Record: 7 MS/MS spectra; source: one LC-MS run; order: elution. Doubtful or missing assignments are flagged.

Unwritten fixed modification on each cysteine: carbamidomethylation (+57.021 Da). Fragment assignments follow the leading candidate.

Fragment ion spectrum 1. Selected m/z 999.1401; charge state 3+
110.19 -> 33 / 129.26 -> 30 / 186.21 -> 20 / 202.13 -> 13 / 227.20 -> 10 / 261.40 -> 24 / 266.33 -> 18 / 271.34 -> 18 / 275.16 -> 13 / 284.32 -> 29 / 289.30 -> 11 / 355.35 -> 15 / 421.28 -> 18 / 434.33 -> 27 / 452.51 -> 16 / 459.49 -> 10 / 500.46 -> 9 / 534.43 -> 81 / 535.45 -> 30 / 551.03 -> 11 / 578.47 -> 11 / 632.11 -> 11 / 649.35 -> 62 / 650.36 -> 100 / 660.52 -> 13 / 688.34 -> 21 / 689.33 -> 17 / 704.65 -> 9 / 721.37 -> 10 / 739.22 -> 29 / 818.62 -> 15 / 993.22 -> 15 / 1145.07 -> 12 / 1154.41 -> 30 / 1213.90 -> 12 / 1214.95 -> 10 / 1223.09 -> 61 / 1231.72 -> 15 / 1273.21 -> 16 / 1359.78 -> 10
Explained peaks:
mz,ion
284.32,y2 +HK
421.28,y3 +H
534.43,y4 +I
649.35,y5 +D
1154.41,y22++
1223.09,y23++ +H
202.13,b2 +NS
289.30,b3 +S
688.34,b6 +YVH
1359.78,b14
129.26,y1-H2O
266.33,y2-H2O
434.33,b4-H2O
1231.72,b24++ or b13
993.22,precursor-H2O+++
110.19,immonium H
535.45,y4 13C
Possible peptides:
* NSSYVHGGVDASGKPQEAVYGQN[Deamidated]DIHHK [50%]
* NSSYVHGGVDASGKPQEAVYGQNDIHHK with an M+1 precursor [20%]
* NSSYVHGGVDASGKPQ[Deamidated]EAVYGQNDIHHK [10%]
* NSSYVHGGVDASGKPQEAVYGQ[Deamidated]NDIHHK [10%]

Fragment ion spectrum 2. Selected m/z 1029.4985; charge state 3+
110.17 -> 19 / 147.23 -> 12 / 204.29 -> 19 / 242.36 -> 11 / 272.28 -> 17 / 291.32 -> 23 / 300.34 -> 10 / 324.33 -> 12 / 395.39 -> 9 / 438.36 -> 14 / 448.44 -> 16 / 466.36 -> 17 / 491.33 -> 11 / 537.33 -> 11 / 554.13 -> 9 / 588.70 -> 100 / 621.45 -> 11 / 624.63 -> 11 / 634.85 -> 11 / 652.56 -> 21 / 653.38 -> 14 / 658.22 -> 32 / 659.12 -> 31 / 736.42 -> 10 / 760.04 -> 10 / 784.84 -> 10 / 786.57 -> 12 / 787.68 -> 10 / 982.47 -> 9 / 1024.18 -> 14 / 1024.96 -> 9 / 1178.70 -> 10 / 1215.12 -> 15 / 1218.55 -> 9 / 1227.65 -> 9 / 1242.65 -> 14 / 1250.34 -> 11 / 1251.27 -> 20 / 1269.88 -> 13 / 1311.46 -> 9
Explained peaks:
mz,ion
147.23,y1 +K
204.29,y2 +G
291.32,y3 +S
491.33,y5 +SL
588.70,y6 +P
658.22,y14++
786.57,y17++ +SGI
1218.55,y24++
1311.46,y25++ +W
242.36,b3 +AAV
466.36,b5 +SH
652.56,b6 +W
1250.34,b24++
448.44,b5-H2O
438.36,a5
982.47,y20++ or y28+++
110.17,immonium H
Possible peptides:
* AAVSHWQQ[Deamidated]QSYLDSGIHSGATTTAPSLSGK [15%]
* AAVSHWQQQ[Deamidated]SYLDSGIHSGATTTAPSLSGK [15%]
* AAVSHWQ[Deamidated]QQSYLDSGIHSGATTTAPSLSGK [15%]
Positional isomers that this scan does not fully resolve.

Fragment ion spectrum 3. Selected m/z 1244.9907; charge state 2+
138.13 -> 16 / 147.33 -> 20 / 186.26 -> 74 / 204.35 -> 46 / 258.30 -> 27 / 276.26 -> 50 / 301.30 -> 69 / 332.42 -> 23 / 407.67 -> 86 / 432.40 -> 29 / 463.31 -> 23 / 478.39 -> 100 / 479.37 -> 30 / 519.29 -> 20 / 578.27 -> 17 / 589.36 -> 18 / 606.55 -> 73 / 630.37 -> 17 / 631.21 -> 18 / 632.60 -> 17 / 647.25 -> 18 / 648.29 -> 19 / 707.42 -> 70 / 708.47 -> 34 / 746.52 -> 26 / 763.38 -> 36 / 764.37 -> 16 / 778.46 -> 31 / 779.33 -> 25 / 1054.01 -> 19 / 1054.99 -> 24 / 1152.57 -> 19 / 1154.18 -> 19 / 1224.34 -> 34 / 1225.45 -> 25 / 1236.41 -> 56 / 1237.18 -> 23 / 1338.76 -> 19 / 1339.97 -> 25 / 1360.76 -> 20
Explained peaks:
mz,ion
147.33,y1 +K
276.26,y2 +E
478.39,y4 +AM
606.55,y5 +Q
707.42,y6 +T
778.46,y7 +A
1152.57,y10 +VDC
1338.76,y12 +DA
186.26,b2 +NA
301.30,b3 +D
432.40,b4 +M
519.29,b5 +S
648.29,b6 +E
763.38,b7 +D
258.30,y2-H2O
589.36,y5-NH3
630.37,b6-H2O
631.21,b6-NH3
746.52,b7-NH3
479.37,y4 13C
708.47,y6 13C
764.37,b7 13C
Possible peptides:
* NADMSEDMQQDAVDCATQAMEK with an M+1 precursor [85%]
Molecular formula: C95H154N28O42S4; Matched intensity: 61%; Bond coverage: 14 of 21

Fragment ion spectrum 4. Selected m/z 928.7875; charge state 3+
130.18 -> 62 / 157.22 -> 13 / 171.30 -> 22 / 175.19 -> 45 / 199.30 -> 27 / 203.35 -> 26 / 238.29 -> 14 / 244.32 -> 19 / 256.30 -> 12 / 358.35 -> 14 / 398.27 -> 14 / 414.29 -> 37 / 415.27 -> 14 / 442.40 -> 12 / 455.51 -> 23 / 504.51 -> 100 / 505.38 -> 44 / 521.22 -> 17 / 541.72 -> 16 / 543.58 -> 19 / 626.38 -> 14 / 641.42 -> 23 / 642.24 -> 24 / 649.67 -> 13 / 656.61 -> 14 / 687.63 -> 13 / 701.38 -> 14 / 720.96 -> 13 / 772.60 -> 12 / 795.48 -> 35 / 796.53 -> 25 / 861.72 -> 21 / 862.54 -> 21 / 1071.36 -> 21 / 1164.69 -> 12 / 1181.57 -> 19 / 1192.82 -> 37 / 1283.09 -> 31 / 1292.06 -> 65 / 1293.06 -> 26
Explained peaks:
mz,ion
504.51,y4
641.42,y5 +H
795.48,y7 +PG
398.27,y7++
1181.57,y11
642.24,y12++ +T
1071.36,y19++
1192.82,y21++ +GW
1292.06,y23++ +PT
861.72,y23+++
203.35,b2 +TT
130.18,y1-NH3
626.38,b6-H2O
175.19,a2
505.38,y4 13C
Possible peptides:
* TTPTGWTLDQCIQTGVDN[Deamidated]PGHPFIK [80%]

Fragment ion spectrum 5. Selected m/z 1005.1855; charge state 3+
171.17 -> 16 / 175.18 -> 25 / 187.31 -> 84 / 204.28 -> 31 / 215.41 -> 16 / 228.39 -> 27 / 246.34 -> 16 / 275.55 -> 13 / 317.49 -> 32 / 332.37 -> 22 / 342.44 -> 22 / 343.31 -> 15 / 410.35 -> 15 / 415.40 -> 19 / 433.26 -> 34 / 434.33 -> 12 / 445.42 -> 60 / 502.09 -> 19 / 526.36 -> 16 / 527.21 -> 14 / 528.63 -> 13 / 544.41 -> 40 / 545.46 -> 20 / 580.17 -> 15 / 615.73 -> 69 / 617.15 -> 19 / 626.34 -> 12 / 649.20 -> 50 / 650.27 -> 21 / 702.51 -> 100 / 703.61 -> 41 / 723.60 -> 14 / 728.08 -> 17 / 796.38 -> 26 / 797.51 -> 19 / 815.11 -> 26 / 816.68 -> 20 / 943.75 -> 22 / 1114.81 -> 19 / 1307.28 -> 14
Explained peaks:
mz,ion
175.18,y1 +R
246.34,y2 +A
317.49,y3 +A
445.42,y4 +Q
544.41,y5 +V
615.73,y6 +A
702.51,y7 +S
943.75,y9 +QL
228.39,b2 +VQ
342.44,b3 +N
528.63,b10++
526.36,y5-H2O
626.34,b6-NH3
415.40,a4
703.61,y7 13C
Possible peptides:
* VQNTSLEAIVQNASSDNQGIQLSAVQAAR with an M+1 precursor [80%]

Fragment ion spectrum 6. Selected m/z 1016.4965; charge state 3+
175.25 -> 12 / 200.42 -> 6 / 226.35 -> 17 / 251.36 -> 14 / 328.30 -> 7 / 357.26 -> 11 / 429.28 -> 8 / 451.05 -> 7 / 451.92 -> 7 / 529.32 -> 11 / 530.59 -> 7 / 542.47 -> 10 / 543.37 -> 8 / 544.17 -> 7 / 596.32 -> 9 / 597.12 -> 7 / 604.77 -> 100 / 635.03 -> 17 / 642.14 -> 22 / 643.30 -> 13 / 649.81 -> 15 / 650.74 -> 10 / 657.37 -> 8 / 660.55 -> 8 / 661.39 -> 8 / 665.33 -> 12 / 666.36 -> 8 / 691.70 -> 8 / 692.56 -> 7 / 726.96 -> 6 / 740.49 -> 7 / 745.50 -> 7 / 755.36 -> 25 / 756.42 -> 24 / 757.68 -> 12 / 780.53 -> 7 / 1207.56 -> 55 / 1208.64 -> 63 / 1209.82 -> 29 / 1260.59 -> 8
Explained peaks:
mz,ion
175.25,y1 +R
226.35,y3++ +FE
665.33,y5 +TL
780.53,y6 +D
1208.64,y10
604.77,y10++
1260.59,y22++
251.36,b2 +HL
529.32,b4 +DY
755.36,b6 +LI
649.81,b11++
757.68,b13++ +TN
1209.82,y10 13C
Possible peptides:
* HLDYLIQATNETNVNIPQ[Deamidated]MADTLFER [40%]
* HLDYLIQATNETN[Deamidated]VNIPQMADTLFER [20%]
* HLDYLIQATNETNVN[Deamidated]IPQMADTLFER [15%]
Positional isomers that this scan does not fully resolve.

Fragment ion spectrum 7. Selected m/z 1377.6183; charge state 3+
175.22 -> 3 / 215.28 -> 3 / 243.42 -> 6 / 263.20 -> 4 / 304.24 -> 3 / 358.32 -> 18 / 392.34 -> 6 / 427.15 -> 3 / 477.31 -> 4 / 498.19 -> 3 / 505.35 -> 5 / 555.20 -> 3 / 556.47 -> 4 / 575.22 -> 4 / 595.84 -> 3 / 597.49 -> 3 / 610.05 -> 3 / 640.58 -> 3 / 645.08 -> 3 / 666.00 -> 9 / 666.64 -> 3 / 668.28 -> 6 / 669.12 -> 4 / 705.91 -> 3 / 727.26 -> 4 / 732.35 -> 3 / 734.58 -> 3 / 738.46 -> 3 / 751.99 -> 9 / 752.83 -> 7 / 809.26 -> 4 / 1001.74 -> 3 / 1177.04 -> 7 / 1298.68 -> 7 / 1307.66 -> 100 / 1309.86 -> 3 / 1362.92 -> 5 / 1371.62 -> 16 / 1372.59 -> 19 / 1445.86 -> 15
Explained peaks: none
Possible peptides: none found

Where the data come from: Organism: Mus musculus. Recorded for this sample: material: retina; genotype: RhoP23H/WT heterozygous; health: retinitis pigmentosa model (autosomal dominant). Protease: trypsin. Instrument = Orbitrap Fusion Lumos; fragmentation = HCD. The fragment scans are low resolution (about ±0.5 m/z).